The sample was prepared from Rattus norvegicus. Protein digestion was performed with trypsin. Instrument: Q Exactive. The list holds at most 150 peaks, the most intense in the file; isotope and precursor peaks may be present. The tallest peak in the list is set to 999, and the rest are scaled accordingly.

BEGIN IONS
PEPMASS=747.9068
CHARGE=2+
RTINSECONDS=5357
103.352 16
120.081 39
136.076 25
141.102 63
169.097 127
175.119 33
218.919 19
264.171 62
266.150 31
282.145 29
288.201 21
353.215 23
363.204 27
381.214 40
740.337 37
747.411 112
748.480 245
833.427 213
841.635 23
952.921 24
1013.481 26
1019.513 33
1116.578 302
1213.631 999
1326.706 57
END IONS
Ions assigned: y1 175.12 | y7 833.43 | y10 1116.58 | y11 1213.63 | y12 1326.71 | b2 169.10 | b3-18 264.17 | a2 141.10 | internal PPS 282.15 | internal PPSV 381.21 | immonium F 120.08
Call: APLPPSVPSQFQAR (good)
Precursor error: -0.0 ppm